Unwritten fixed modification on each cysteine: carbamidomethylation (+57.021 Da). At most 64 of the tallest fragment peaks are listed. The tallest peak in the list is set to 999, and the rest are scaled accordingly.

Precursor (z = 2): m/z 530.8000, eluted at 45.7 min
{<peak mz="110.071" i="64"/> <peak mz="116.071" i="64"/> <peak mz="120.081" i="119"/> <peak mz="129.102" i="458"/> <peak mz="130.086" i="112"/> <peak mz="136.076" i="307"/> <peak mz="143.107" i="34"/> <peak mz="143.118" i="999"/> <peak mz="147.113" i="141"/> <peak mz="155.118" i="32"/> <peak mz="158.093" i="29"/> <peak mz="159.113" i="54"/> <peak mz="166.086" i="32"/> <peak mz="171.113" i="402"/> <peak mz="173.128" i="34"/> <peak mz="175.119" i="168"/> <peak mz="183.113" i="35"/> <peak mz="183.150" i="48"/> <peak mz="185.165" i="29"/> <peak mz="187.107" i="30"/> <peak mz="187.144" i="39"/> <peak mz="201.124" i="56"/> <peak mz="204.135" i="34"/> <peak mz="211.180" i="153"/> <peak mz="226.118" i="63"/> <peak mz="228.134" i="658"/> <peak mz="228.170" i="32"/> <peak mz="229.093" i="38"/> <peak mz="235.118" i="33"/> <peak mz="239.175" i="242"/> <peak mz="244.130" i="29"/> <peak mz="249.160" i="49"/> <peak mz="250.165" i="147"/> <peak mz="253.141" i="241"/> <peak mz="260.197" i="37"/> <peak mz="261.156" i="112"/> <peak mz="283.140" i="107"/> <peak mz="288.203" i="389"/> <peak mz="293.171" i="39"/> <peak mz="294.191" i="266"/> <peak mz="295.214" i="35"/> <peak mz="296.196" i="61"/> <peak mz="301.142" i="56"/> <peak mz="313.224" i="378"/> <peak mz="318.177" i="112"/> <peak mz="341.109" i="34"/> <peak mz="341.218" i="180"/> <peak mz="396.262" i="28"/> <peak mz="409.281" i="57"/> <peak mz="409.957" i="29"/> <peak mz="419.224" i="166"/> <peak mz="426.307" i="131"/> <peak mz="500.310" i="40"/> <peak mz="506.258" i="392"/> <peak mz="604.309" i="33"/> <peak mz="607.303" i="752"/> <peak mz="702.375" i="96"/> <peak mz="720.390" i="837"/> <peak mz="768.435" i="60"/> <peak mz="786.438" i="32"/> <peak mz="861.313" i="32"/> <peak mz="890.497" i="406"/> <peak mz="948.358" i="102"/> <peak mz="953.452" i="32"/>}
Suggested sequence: GLGLLTSTGNK (prob. 90%)
Molecular formula: C45H81N13O16; Mass error: -6.6 ppm; Species: Homo sapiens; Residues whose order the peaks leave open: G1-L2
Annotation:
{<peak mz="110.071" i="64"/> [?] <peak mz="116.071" i="64"/> [?] <peak mz="120.081" i="119"/> [?] <peak mz="129.102" i="458"/> [y1-H2O] <peak mz="130.086" i="112"/> [y1-NH3] <peak mz="136.076" i="307"/> [?] <peak mz="143.107" i="34"/> [?] <peak mz="143.118" i="999"/> [a2] <peak mz="147.113" i="141"/> [y1] <peak mz="155.118" i="32"/> [?] <peak mz="158.093" i="29"/> [?] <peak mz="159.113" i="54"/> [?] <peak mz="166.086" i="32"/> [?] <peak mz="171.113" i="402"/> [b2] <peak mz="173.128" i="34"/> [?] <peak mz="175.119" i="168"/> [?] <peak mz="183.113" i="35"/> [?] <peak mz="183.150" i="48"/> [?] <peak mz="185.165" i="29"/> [?] <peak mz="187.107" i="30"/> [?] <peak mz="187.144" i="39"/> [?] <peak mz="201.124" i="56"/> [?] <peak mz="204.135" i="34"/> [?] <peak mz="211.180" i="153"/> [?] <peak mz="226.118" i="63"/> [?] <peak mz="228.134" i="658"/> [b3] <peak mz="228.170" i="32"/> [?] <peak mz="229.093" i="38"/> [?] <peak mz="235.118" i="33"/> [?] <peak mz="239.175" i="242"/> [?] <peak mz="244.130" i="29"/> [y2-NH3] <peak mz="249.160" i="49"/> [?] <peak mz="250.165" i="147"/> [?] <peak mz="253.141" i="241"/> [?] <peak mz="260.197" i="37"/> [?] <peak mz="261.156" i="112"/> [y2] <peak mz="283.140" i="107"/> [?] <peak mz="288.203" i="389"/> [?] <peak mz="293.171" i="39"/> [?] <peak mz="294.191" i="266"/> [?] <peak mz="295.214" i="35"/> [?] <peak mz="296.196" i="61"/> [?] <peak mz="301.142" i="56"/> [?] <peak mz="313.224" i="378"/> [a4] <peak mz="318.177" i="112"/> [y3] <peak mz="341.109" i="34"/> [?] <peak mz="341.218" i="180"/> [b4] <peak mz="396.262" i="28"/> [?] <peak mz="409.281" i="57"/> [?] <peak mz="409.957" i="29"/> [?] <peak mz="419.224" i="166"/> [y4] <peak mz="426.307" i="131"/> [?] <peak mz="500.310" i="40"/> [?] <peak mz="506.258" i="392"/> [y5] <peak mz="604.309" i="33"/> [?] <peak mz="607.303" i="752"/> [y6] <peak mz="702.375" i="96"/> [y7-H2O] <peak mz="720.390" i="837"/> [y7] <peak mz="768.435" i="60"/> [?] <peak mz="786.438" i="32"/> [?] <peak mz="861.313" i="32"/> [?] <peak mz="890.497" i="406"/> [y9] <peak mz="948.358" i="102"/> [?] <peak mz="953.452" i="32"/> [?]}

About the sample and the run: The sample derives from Homo sapiens. The method of fragmentation was HCD.